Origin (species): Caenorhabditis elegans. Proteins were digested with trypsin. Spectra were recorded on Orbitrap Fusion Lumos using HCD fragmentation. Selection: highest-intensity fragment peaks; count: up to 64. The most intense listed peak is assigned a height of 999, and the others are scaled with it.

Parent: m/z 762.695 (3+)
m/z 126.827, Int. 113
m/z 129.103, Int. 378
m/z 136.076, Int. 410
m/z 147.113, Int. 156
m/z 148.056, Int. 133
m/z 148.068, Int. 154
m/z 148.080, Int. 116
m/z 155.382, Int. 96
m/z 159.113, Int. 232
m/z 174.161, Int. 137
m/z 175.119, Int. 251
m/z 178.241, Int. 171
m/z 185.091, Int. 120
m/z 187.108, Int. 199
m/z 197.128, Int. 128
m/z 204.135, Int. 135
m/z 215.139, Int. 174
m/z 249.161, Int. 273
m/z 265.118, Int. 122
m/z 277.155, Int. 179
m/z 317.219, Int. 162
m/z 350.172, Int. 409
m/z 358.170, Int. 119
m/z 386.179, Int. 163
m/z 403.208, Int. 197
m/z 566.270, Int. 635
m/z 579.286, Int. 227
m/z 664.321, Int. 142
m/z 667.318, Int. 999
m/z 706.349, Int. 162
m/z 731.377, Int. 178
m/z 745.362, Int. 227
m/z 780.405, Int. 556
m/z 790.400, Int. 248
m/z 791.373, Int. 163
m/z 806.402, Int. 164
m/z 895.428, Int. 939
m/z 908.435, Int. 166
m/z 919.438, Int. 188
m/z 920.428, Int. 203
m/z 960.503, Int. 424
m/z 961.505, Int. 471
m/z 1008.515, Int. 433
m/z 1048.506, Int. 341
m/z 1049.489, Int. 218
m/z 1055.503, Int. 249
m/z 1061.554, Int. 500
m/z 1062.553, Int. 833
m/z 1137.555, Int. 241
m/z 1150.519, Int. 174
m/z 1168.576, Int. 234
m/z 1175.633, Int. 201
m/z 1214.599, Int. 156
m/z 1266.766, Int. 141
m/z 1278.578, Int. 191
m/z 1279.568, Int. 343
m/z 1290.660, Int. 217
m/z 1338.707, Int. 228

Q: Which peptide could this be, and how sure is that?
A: KPGM(ox)GFGVEETELDLTYNNR, almost certain

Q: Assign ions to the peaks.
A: 136.076 -> immonium Y, 175.119 -> y1, 386.179 -> y3-NH3, 403.208 -> y3, 566.270 -> y4, 667.318 -> y5, 780.405 -> y6, 790.400 -> b8, 895.428 -> y7, 919.438 -> b9, 920.428 -> y16-NH3(2+), 1008.515 -> y8, 1137.555 -> y9, 1278.578 -> b12
Likely co-fragmented peptide: SVYLTGQTDEILGK/2 at m/z 762.40, with 147.113 -> y1, 187.108 -> b2, 204.135 -> y2, 317.219 -> y3, 350.172 -> b3, 960.503 -> y9, 1061.554 -> y10